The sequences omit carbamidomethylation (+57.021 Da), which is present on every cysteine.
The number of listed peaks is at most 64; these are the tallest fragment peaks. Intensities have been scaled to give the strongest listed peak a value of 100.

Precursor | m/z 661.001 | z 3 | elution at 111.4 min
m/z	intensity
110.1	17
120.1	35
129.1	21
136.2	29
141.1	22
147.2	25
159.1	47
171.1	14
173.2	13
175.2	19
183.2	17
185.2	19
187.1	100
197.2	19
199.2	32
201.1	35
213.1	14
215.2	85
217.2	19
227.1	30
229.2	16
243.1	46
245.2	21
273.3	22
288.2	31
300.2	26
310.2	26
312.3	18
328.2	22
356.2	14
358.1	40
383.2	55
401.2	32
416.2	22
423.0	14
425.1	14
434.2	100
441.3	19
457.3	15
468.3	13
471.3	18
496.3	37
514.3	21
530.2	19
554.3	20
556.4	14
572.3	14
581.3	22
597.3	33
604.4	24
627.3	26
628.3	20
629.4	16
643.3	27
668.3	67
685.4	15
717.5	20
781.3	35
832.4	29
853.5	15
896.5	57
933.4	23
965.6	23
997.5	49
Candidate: GELTIIEDLTDLSM(+15.99)PW(+3.99)K, probability 90%
PTMs: oxidation on M14 and oxidation to kynurenine on W16; Formula: C87H141N19O31S; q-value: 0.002; Source protein: Putative tail sheath protein (SPN3US_0256, G5DEZ9); Location: 526-542; Species: Salmonella phage; Observed mass: 1979.981 Da; Residues whose order the peaks leave open: G1-E2, E7-L9, P15-W16
Annotated peaks:
129.1  y1-H2O
147.2  y1
159.1  a2
187.1  b2
300.2  b3
383.2  b4-H2O
401.2  b4
434.2  y3
496.3  b5-H2O
514.3  b5
581.3  y4
627.3  b6
668.3  y5
781.3  y6
896.5  y7
997.5  y8

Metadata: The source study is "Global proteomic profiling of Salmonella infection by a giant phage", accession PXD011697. Species: Salmonella phage SPN3US. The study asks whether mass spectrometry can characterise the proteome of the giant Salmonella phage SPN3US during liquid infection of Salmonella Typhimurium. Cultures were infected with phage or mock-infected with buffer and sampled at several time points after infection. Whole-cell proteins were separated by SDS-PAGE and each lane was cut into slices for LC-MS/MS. Recorded for this sample: material: cells; medium: M9CA medium with glucose. The protease here was trypsin. Measured on Orbitrap Fusion Lumos. Low-resolution MS/MS; allow 0.5 m/z on fragment masses.